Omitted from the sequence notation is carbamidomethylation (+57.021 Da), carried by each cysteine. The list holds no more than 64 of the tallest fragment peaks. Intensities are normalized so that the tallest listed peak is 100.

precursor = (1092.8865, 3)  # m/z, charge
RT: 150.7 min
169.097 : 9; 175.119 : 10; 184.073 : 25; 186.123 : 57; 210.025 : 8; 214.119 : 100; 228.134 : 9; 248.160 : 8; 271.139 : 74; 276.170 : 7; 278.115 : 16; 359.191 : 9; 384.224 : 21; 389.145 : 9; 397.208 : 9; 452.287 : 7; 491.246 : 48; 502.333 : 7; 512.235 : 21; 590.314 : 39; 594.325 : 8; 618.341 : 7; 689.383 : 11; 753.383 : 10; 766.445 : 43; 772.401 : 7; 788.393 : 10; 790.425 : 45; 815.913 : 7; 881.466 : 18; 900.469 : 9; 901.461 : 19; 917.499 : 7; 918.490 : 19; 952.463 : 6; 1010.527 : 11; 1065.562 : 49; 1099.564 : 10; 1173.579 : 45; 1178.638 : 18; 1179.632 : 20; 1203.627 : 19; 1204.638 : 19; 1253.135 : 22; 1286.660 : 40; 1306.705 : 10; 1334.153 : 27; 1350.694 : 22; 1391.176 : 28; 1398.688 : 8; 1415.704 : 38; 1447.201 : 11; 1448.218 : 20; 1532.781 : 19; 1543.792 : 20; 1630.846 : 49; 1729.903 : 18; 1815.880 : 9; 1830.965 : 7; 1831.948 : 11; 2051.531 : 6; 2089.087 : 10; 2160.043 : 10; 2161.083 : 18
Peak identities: 175.119 (y1), 502.333 (y4), 766.445 (y6), 881.466 (y7), 1010.527 (y8), 1173.579 (y9), 1286.660 (y10), 1415.704 (y11), 1543.792 (y12), 772.401 (y12 2+), 1630.846 (y13), 815.913 (y13 2+), 1729.903 (y14), 1830.965 (y15), 2160.043 (y18), 1447.201 (y24 2+), 214.119 (b2), 271.139 (b3), 384.224 (b4), 1398.688 (y11-NH3), 594.325 (b6-NH3), 1099.564 (b10-H2O), 186.123 (a2), 228.134 (internal LN), 278.115 (internal NY)
Candidate peptides: {"NVGLLNYETIAEETVSKEIYEDTYTLLR": "confident"}
Modified residues: none; Elemental formula: C146H230N34O51; Calculated monoisotopic mass: 3275.6449 Da; Backbone bonds with an ion: 16 of 27; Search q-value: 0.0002; Peptide ends: one end was not made by the enzyme

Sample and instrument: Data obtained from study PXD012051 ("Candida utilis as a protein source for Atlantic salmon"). Sample from Salmo salar. Plasma diluted to 40 µg protein, in-solution trypsin digestion, ZipTip C18 cleanup; nanoLC on 50 cm Acclaim PepMap C18 coupled to Q Exactive, DDA top-10 HCD, label-free MS1 quantification with MaxQuant. Proteolytic enzyme: trypsin. Instrument = Q Exactive.